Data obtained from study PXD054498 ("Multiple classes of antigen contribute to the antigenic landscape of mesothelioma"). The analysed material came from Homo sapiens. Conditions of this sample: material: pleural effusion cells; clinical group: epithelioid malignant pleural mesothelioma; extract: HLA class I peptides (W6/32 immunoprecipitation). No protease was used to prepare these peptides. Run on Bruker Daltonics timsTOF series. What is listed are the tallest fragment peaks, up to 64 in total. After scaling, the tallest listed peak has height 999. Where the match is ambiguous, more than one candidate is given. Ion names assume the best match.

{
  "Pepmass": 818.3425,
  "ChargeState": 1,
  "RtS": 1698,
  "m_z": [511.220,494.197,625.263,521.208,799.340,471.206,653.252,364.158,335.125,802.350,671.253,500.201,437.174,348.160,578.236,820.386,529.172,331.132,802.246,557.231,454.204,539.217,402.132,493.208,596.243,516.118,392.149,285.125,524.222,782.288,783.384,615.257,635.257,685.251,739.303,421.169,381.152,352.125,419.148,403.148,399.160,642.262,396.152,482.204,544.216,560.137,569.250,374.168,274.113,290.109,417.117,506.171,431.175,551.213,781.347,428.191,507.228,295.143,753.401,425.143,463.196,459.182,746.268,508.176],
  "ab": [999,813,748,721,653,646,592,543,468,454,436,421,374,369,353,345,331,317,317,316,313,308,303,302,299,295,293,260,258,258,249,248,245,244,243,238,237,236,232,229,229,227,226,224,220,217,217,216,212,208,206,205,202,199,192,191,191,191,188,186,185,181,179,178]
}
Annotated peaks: y5 (500.201), a6 (511.220), b6-H2O (521.208), b6 (539.217), y6 (557.231), b7-H2O (578.236), b7 (596.243), a8 (625.263), b8-H2O (635.257), b8 (653.252), y8 (671.253)
Best match: FGGGGYGGF
Assignment confidence: 0.65
Alternative assignments: YGGGFGGGF (confidence 0.30)
The fragments do not clearly separate these candidates.
Neutral mass: 817.335 Da